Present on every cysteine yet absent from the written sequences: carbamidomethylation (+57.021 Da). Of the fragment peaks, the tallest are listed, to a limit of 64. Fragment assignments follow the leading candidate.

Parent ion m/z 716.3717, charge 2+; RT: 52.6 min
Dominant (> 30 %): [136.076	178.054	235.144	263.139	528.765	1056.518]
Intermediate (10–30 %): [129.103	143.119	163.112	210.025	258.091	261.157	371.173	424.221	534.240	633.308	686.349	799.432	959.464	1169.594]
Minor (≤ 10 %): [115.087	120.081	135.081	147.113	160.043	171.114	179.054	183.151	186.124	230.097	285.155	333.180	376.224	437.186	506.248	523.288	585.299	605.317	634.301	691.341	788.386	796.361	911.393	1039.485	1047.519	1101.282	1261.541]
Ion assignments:
| m/z | ion |
|---|---|
| 129.103 | y1-H2O |
| 136.076 | imm. Y |
| 147.113 | y1 |
| 230.097 | internal PC-CO |
| 235.144 | a2 |
| 258.091 | internal PC |
| 261.157 | y2 |
| 263.139 | b2 |
| 371.173 | internal LPC |
| 376.224 | b3 |
| 424.221 | y3 |
| 437.186 | internal CLY |
| 523.288 | y4 |
| 528.765 | y8 2+ |
| 534.240 | internal YLPC |
| 585.299 | y9 2+ |
| 633.308 | b5 |
| 686.349 | y5 |
| 799.432 | y6 |
| 959.464 | y7 |
| 1039.485 | y8-NH3 |
| 1056.518 | y8 |
| 1169.594 | y9 |
Putative IDs:
* VYLPCLYVYNK | near certain
PTMs: only the fixed ones
Molecular formula: C69H102N14O17S
Calculated mass: 1430.7268 Da
Precursor mass error: +1.4 ppm
Cleavages seen: 9 of 10
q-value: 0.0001
Neutral mass: 1430.729 Da
Order not shown by the fragments: V1-Y2

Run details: Peptides were produced with trypsin as the protease. Peptides were fragmented with HCD and the spectra were recorded on Q Exactive.